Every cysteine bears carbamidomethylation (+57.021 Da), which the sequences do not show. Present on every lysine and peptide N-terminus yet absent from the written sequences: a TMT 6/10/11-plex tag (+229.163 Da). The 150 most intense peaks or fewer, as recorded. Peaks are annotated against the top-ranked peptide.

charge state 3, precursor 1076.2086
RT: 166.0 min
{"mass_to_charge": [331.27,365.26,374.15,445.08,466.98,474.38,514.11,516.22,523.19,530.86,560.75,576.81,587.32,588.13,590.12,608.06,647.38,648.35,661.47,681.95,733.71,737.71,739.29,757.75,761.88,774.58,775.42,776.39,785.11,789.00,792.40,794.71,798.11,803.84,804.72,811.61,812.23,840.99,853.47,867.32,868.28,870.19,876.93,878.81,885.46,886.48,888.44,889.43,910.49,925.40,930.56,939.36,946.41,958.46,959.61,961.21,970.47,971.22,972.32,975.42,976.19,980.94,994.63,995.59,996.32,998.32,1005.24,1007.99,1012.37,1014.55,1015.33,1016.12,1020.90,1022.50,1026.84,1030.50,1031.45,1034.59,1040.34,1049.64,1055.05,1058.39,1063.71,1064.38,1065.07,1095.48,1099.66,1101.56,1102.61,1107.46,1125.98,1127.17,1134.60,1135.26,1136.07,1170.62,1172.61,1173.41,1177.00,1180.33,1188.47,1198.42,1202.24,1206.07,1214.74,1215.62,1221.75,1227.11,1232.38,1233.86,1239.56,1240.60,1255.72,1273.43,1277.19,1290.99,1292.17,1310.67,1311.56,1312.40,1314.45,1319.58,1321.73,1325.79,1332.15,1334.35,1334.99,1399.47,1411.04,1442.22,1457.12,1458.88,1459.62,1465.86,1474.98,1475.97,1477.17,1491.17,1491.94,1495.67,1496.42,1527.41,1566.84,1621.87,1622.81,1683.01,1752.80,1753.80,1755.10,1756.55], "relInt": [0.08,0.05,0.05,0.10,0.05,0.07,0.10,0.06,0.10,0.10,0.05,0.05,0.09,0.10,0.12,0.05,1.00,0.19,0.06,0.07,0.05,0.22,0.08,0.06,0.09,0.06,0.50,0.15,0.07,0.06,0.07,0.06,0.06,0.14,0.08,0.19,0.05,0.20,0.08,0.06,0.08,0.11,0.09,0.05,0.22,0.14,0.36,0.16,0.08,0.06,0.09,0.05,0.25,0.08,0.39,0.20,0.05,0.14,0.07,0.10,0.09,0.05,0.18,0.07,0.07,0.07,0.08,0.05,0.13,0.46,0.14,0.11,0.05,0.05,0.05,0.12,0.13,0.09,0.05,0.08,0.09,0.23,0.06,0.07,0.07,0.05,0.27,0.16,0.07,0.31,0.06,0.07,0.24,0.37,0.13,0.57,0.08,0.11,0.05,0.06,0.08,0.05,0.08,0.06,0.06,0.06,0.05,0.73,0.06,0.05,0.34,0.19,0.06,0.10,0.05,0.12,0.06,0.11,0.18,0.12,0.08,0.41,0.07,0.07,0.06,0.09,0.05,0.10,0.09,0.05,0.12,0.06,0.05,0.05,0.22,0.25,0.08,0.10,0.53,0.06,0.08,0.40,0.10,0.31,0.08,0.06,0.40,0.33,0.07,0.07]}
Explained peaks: 590.12 y5, 647.38 y6, 775.42 y7, 888.44 y8, 959.61 y9, 1030.50 y10, 1101.56 y11, 1214.74 y12, 1474.98 y14, 803.84 y15++, 946.41 y18++, 994.63 y19++, 1107.46 y22++, 474.38 b2, 885.46 b7, 1014.55 b8, 1239.56 b11, 1465.86 b13, 1621.87 b15, 811.61 b15++, 1752.80 b16, 876.93 b16++, 1063.71 b19++, 1134.60 b21++, 1227.11 b23++, 1290.99 b24++, 1319.58 b25++, 1399.47 b26++, 1491.17 b28++, 331.27 a1, 648.35 y6 13C, 776.39 y7 13C, 886.48 b7 13C, 889.43 y8 13C, 1102.61 y11 13C, 1215.62 y12 13C, 1240.60 b11 13C, 1475.97 y14 13C, 1622.81 b15 13C, 1753.80 b16 13C
Assignment: EDGTGPVEGPAPEGVMPYLAAALQGCIAAR - confident, 98%
PTMs: only the fixed ones
Formula: C137[13C]4H225N36[15N]O45S2
Monoisotopic mass: 3225.6001 Da
Precursor mass error: +1.2 ppm
Explained intensity: 47%
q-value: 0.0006
Protein: Uncharacterized protein (PAPYR_4159, A0ABQ8UP12)
Protein positions: 473-502
Precursor neutral mass: 3225.604 Da
Stretches of unproven order: E1-D2, G3-V7, G9-A11, G14-V15, P17-Y18, I27-A28, A29-R30

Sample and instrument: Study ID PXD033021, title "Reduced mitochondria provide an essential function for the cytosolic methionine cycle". organism=Paratrimastix pyriformis. Sample details: material: cells; tmt channels: differential centrifugation subcellular fractions (LOPIT). Protein digestion was performed with trypsin. The spectra come from Orbitrap Fusion, and fragmentation was by CID. Fragments were measured at unit resolution, so match them within 0.5 m/z.